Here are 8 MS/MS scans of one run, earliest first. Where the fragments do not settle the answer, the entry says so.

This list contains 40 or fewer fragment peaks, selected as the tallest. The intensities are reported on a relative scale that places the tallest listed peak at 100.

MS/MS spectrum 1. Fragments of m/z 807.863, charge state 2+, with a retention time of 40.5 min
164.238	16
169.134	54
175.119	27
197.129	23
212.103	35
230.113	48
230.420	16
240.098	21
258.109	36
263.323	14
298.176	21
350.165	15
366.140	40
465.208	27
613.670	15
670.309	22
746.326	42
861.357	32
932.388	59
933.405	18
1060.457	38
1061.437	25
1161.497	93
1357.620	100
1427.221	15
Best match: QEPVTQADAEH[Oxidation]M[Oxidation]AR (confidence 0.70)
Fragment annotation:
1357.620 y12
1161.497 y10
932.388 y8
169.134 PV-CO internal
230.113 a2
746.326 y6
1060.457 y9
258.109 b2
861.357 y7
175.119 y1
197.129 PV internal
670.309 y12-H2O^2+
240.098 b2-H2O
298.176 PVT internal

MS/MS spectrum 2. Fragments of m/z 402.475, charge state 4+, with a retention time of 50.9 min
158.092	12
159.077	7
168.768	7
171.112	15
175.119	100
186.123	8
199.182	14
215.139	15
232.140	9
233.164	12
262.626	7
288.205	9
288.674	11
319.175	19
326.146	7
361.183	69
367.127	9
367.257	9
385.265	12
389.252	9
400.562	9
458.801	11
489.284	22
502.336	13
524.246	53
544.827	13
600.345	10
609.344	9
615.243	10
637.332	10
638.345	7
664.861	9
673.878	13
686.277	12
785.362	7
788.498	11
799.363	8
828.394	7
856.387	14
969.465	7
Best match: FLEEGDKTK[Carbamidomethyl]ITLR (confidence 0.65) / FLEEGDK[Carbamidomethyl]TKITLR (confidence 0.05)
The peaks do not settle the modification site.
Fragment annotation, assuming the first:
175.119 y1
673.878 y11^2+
502.336 y4
544.827 y9^2+
158.092 y1-NH3
233.164 a2
788.498 y6
458.801 y7^2+
600.345 y10-H2O^2+
389.252 y3
288.205 y2
609.344 y10^2+
664.861 y11-H2O^2+
186.123 y3-H2O^2+

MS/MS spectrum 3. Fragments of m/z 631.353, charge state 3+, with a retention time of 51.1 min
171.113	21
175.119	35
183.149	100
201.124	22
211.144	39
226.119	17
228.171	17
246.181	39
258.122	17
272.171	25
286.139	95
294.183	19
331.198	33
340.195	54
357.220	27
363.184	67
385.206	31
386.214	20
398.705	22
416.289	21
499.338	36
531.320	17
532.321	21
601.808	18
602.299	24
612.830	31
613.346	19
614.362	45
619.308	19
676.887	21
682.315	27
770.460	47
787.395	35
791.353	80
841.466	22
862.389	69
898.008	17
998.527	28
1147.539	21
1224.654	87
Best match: PLETVKPEDLGVDVKPR (confidence 0.99)
Mods: none
Calculated mass: 1891.0415 Da
Fragment annotation:
183.149 a2
286.139 DLG internal
1224.654 y11
770.460 y7
614.362 y5
211.144 b2
499.338 y4
175.119 y1
612.830 y11^2+
357.220 y6^2+
272.171 y2
841.466 y15^2+
676.887 y12^2+
898.008 y16^2+

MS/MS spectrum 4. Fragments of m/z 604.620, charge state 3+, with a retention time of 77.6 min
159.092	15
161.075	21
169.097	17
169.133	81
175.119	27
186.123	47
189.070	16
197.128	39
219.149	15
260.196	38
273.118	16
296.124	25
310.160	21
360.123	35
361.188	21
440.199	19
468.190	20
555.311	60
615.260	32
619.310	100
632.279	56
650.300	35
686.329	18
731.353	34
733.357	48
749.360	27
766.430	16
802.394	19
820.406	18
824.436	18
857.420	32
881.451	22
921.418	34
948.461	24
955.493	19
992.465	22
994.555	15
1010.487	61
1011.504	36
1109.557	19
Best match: EGMK[Carbamidomethyl]FVAAGMNPM[Oxidation]DLK (confidence 0.55) / [Carbamidomethyl]-EGMKFVAAGMNPM[Oxidation]DLK (confidence 0.10)
The peaks do not settle the modification site.
Fragment annotation, assuming the first:
619.310 y5
555.311 y5-CH4SO
632.279 b5-H2O
733.357 y6
260.196 y2
360.123 PM[Oxidation]D internal
650.300 b5
731.353 b6-H2O
921.418 y8
857.420 y8-CH4SO
749.360 b6
948.461 b9
992.465 y9
310.160 y5^2+
802.394 b7-H2O
820.406 b7

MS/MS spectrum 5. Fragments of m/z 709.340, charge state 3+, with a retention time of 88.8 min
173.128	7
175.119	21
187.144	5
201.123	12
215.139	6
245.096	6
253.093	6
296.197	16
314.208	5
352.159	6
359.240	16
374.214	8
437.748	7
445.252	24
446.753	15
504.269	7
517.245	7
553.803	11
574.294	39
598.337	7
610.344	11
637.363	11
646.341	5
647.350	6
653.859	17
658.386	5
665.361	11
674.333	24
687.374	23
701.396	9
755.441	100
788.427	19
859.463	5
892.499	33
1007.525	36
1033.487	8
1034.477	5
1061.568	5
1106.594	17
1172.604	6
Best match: [Carbamidomethyl]-IFQMAMPFDEATLEAAQR (confidence 0.25) / IFQM[Carbamidomethyl]AMPFDEATLEAAQR (confidence 0.05) / IFQMAM[Carbamidomethyl]PFDEATLEAAQR (confidence 0.05)
The peaks do not settle the modification site.
Fragment annotation, assuming the first:
574.294 y5
674.333 y12^2+
445.252 y4
687.374 y6
175.119 y1
788.427 y7
374.214 y3
859.463 y8

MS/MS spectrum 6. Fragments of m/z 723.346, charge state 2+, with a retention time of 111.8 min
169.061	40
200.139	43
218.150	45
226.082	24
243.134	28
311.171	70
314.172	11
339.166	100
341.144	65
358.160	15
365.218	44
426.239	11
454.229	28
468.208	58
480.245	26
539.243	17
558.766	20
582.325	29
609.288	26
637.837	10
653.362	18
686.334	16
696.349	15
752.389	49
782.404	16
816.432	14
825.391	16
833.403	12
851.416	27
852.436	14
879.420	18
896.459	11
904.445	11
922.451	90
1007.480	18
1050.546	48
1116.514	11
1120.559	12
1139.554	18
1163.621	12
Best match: LDTPGHEAFTAMR (confidence 0.75)
Fragment annotation:
609.288 y11^2+
558.766 y10^2+
825.391 y7
696.349 y6
1116.514 y10

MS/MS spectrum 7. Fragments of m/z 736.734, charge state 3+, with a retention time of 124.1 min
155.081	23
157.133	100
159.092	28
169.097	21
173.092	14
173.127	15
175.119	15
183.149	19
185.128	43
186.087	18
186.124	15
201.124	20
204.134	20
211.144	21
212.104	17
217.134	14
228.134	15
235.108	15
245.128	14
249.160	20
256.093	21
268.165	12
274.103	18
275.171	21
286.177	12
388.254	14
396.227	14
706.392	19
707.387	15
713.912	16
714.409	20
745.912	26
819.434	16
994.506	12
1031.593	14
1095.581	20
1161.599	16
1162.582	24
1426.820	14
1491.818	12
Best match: AIN[Deamidated]SAIFPGIQGGPLM[Oxidation]HVIAGK (confidence 0.80)
Fragment annotation:
157.133 a2
185.128 b2
745.912 y15^2+
256.093 N[Deamidated]SA-H2O internal
275.171 y3
714.409 y15-CH4SO^2+ 13C
204.134 y2
1095.581 y11
274.103 N[Deamidated]SA internal
212.104 GGP internal
819.434 y16^2+
713.912 y15-CH4SO^2+
186.124 y2-H2O
707.387 PLM[Oxidation]HVI internal
1031.593 y11-CH4SO
1426.820 y15-CH4SO
388.254 y4
268.165 PGI internal
994.506 b20-NH3^2+

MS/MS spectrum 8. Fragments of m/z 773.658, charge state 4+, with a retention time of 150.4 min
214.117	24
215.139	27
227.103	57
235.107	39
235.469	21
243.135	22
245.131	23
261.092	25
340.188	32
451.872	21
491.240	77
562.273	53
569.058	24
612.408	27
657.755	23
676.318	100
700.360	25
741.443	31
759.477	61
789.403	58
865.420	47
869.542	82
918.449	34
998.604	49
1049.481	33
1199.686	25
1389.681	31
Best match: KTLGVIFPAALTFNTGAPEIMEINAGVC[Carbamidomethyl]R selected as M+1 (confidence 0.85)
Mods: carbamidomethylation on C28
Calculated mass: 3089.6042 Da
Fragment annotation:
676.318 y6
491.240 y4
759.477 b7
789.403 y7
227.103 PE internal
562.273 y5
998.604 b10
918.449 y8
1049.481 y9
340.188 PEI internal
215.139 TL internal
612.408 b6
261.092 ME internal
245.131 FP internal
243.135 EI internal

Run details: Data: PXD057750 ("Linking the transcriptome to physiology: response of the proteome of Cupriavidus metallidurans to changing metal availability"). The sample was taken from Cupriavidus metallidurans CH34. Cupriavidus metallidurans CH34 and its plasmid-free derivative AE104 were challenged with a toxic metal mix or starved of metals with EDTA and compared with untreated controls. Label-free bottom-up proteomics measured the proteome changes after 3 hours (1.5 cell duplications), in soluble and membrane fractions. Digestion enzyme: trypsin. The peptide ions were fragmented by HCD; the mass spectrometer was Orbitrap Exploris 480.